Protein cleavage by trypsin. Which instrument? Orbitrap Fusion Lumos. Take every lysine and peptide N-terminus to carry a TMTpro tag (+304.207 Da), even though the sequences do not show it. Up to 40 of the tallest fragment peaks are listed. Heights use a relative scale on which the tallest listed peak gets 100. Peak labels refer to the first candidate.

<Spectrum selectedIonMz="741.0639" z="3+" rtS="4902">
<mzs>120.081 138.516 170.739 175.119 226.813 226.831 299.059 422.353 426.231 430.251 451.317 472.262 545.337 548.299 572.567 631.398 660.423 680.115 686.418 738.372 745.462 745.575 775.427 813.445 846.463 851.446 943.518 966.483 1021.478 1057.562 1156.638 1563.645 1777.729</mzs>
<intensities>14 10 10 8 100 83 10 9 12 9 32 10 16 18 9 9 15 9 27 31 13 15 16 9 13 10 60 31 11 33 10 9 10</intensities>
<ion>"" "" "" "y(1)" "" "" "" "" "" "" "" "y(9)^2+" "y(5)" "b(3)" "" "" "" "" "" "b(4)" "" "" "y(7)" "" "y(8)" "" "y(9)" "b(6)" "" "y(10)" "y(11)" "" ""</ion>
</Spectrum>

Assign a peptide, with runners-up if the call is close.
{"GDAW[Trp->Kynurenin]IDVVNPATEAVISR": "good, 90%"}

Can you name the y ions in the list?
y1, y5, y7, y8, y9, y10 and y11.

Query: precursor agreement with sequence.
That is an error of -0.6 ppm, since the calculated m/z is 741.0643.

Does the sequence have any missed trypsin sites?
No missed sites.

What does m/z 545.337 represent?
m/z 545.337 is due to y(5), that is, the last 5 residues (AVISR), charge 1+.